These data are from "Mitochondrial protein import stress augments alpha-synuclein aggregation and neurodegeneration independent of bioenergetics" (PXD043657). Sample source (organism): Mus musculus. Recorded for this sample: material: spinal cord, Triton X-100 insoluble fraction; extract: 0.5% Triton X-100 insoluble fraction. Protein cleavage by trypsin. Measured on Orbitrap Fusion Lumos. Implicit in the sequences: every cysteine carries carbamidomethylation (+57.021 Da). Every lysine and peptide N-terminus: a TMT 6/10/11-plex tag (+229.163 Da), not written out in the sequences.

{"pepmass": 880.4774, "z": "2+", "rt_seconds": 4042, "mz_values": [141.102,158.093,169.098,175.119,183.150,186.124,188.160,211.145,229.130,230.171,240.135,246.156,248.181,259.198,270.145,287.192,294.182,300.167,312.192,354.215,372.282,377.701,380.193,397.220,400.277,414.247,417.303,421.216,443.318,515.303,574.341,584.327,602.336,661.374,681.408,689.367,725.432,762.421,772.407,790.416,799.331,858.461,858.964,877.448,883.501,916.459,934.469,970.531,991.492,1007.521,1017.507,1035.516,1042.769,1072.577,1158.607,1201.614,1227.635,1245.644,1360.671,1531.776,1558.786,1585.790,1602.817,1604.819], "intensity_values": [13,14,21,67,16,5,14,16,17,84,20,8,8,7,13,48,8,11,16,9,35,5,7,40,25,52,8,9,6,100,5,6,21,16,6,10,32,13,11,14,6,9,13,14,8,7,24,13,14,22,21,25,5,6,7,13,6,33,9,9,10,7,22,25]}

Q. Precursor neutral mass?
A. 1758.940 Da, found by subtracting 1.00728 from the m/z and multiplying the difference by 2.

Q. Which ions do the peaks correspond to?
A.
  175.119 y(1)
  246.156 y(2)
  414.247 y(4)
  725.432 y(7)
  883.501 y(9)
  970.531 y(10)
  1158.607 y(12)
  1360.671 y(14)
  287.192 b(1)
  400.277 b(2)
  515.303 b(3)
  602.336 b(4)
  689.367 b(5)
  790.416 b(6)
  877.448 b(7)
  934.469 b(8)
  1035.516 b(9)
  1245.644 b(11)
  158.093 y(1)-NH3
  229.130 y(2)-NH3
  300.167 y(3)-NH3
  397.220 y(4)-NH3
  584.327 b(4)-H2O
  772.407 b(6)-H2O
  916.459 b(8)-H2O
  1017.507 b(9)-H2O
  1227.635 b(11)-H2O
  259.198 a(1)
  372.282 a(2)
  574.341 a(4)
  661.374 a(5)
  762.421 a(6)
  1007.521 a(9)
  141.102 internal PA-CO
  169.098 internal PA
  183.150 internal PL-CO
  211.145 internal PL
  240.135 internal PAA
  270.145 internal TPA
  294.182 internal TPL-H2O
  312.192 internal TPL
  230.171 cleaved tag

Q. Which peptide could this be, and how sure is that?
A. {"GLDSSTSGTPLTPAAR": "high, 99%"}

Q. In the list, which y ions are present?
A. y1, y2, y4, y7, y9, y10, y12 and y14.

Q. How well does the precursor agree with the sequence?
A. The calculated value is m/z 880.4730, and the resulting error is +5.0 ppm.